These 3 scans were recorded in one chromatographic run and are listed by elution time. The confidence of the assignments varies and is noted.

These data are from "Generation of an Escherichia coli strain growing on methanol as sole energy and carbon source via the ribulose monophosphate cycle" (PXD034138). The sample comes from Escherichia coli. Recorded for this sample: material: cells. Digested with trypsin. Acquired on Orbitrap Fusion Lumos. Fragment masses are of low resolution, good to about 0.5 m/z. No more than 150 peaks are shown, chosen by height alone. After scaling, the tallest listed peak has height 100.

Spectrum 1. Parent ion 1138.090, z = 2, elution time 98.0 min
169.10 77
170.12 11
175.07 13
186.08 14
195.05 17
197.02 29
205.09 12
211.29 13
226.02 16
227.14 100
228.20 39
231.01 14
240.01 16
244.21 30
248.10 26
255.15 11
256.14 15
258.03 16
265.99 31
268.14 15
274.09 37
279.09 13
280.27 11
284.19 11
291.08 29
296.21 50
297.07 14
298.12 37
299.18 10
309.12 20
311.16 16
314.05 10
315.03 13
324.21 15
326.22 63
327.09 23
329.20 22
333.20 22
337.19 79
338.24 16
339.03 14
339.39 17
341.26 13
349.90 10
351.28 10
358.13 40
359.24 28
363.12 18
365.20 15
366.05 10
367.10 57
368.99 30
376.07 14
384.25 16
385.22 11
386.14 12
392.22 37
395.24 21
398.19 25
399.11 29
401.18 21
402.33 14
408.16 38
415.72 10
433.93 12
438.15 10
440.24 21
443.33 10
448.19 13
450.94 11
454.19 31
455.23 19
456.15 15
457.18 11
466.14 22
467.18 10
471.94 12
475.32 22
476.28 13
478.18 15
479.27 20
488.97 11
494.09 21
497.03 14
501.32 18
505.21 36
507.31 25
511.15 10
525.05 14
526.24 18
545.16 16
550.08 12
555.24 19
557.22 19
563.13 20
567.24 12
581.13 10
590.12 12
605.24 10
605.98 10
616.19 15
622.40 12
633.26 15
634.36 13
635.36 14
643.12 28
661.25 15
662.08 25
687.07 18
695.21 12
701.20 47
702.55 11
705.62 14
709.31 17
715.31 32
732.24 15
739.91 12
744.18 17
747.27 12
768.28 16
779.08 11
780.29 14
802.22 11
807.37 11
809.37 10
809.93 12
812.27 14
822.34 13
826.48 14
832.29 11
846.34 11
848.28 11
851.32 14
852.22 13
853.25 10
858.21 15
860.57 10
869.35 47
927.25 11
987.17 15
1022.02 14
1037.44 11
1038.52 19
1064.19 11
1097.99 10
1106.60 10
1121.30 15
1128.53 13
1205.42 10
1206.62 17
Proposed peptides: unidentified

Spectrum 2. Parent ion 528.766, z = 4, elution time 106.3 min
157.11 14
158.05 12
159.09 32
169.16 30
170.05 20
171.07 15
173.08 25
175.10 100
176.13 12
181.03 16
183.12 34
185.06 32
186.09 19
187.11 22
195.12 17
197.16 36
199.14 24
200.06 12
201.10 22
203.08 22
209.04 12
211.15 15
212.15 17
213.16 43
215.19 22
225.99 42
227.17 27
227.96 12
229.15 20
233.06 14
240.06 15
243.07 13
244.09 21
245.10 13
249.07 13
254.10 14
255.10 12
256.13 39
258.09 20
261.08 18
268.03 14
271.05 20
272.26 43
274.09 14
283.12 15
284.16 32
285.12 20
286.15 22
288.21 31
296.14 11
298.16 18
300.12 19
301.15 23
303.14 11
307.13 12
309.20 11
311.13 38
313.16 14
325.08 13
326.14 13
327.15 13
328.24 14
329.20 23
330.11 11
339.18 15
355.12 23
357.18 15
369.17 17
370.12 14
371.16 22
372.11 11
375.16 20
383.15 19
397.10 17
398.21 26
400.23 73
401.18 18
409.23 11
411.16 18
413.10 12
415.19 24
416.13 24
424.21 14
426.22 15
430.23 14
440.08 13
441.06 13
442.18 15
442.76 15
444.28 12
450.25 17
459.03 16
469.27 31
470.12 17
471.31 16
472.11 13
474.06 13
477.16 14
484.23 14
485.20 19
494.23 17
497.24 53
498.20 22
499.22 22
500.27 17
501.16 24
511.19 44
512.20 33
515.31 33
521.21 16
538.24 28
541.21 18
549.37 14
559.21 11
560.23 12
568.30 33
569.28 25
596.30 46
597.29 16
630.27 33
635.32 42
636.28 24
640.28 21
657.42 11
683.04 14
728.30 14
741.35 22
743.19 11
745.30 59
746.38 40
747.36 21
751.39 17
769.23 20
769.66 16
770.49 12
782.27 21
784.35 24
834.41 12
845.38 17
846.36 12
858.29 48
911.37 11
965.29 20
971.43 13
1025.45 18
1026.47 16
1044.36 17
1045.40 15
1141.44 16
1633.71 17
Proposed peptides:
#1 AMELC(+57.02)RPLPWIDDDKPR	0.90
Mods: carbamidomethylation on C5 | Chemical formula: C92H146N26O27S2 | Calculated monoisotopic mass: 2111.0292 Da | Protein's organism: Escherichia coli | Order not fixed by the main ion series: A1-M2, E3-L4, C5-L8, P9-I11
Fragment assignments:
157.11  y(1)-H2O
159.09  imm W
175.10  y(1)
185.06  b(2)-H2O
203.08  b(2)
254.10  y(2)-H2O
272.26  y(2)
383.15  y(3)-NH3
400.23  y(3)
401.18  y(3) iso1
515.31  y(4)
630.27  y(5)
728.30  y(6)-NH3
745.30  y(6)
834.41  y(13) 2+
858.29  b(7) or y(7)
971.43  b(8)
1141.44  y(9)

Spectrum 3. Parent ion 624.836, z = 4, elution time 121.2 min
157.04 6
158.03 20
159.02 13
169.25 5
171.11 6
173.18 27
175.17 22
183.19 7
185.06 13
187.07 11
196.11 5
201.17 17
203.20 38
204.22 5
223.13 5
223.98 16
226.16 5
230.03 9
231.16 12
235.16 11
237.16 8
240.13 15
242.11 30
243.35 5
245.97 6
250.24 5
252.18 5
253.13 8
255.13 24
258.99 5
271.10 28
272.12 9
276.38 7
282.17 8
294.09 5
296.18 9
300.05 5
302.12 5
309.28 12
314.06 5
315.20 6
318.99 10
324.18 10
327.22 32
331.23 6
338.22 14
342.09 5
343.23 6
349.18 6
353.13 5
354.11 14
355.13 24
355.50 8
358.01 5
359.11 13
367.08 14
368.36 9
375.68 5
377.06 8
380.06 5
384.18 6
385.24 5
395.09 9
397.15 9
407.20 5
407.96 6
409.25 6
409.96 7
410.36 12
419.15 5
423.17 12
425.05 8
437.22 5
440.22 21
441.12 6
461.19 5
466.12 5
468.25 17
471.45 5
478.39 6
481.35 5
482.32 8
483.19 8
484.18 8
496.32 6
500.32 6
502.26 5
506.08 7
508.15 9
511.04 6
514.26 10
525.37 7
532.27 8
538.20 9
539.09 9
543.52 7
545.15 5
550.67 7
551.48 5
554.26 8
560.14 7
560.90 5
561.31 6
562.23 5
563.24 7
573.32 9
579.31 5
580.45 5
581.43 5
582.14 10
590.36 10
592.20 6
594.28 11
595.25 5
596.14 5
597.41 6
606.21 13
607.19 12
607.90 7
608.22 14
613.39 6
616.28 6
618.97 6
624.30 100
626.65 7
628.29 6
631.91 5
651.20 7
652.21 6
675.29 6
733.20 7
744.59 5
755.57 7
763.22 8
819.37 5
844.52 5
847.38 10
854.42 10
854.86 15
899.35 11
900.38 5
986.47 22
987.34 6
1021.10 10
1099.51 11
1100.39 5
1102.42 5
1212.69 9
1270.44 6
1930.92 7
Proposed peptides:
#1 MVSLTGSIATGEHIISHTASSIKR	0.90
Mods: none | Chemical formula: C106H182N32O35S | Calculated monoisotopic mass: 2495.3166 Da | Protein's organism: Escherichia coli | Order not fixed by the main ion series: M1-V2, S3-T5, G6-I8, A9-E12, H17-A19, S20-K23
Fragment assignments:
175.17  y(1)
203.20  a(2)
231.16  b(2)
300.05  b(3)-H2O
514.26  b(5)-H2O
532.27  b(5)
590.36  y(5)
675.29  y(12) 2+
854.86  y(16) 2+
899.35  y(8)
900.38  y(8) iso1
986.47  y(9)
987.34  y(9) iso1
1099.51  y(10)
1100.39  y(10) iso1
1212.69  y(11)